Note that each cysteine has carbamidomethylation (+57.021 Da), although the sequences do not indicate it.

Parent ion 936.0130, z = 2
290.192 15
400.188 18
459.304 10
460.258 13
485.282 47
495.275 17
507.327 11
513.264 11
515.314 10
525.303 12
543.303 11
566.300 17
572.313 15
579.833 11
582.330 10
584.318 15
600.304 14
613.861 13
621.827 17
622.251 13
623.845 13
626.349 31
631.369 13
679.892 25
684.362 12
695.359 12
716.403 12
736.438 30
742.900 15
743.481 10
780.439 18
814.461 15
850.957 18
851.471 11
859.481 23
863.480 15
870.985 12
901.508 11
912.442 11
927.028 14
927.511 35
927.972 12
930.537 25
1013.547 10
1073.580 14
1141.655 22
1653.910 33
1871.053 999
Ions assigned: {"b(4)": 400.19, "y(5)": 459.30, "b(5)": 513.26, "y(12)++": 579.83, "b(6)": 626.35, "y(14)++": 679.89, "b(7)-H2O": 695.36, "y(15)++": 736.44, "y(17)++": 850.96, "precursor-H2O++": 927.03, "precursor-NH3++": 927.51, "b(10)": 1013.55, "b(17)": 1653.91}
Sequences that fit:
* GLNDLLSTKADLGNVAAAK, high
Mods: none
Share of listed intensity explained: 15%
Cleavages seen: 8 of 18
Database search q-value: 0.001
Precursor neutral mass: 1870.011 Da
Residues whose order the peaks leave open: G1-L2, N3-D4, T8-A10, D11-N14, V15-A17, A18-K19

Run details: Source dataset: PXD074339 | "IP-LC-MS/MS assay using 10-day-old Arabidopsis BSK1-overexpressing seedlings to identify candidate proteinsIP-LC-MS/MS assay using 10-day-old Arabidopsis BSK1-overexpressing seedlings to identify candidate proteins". Sample organism: Arabidopsis thaliana. Recorded for this sample: material: seedlings; time: 10 days; extract: anti-GFP immunoprecipitation. Proteins were cut into peptides with trypsin. Acquisition details: instrument timsTOF Pro, fragmentation CID.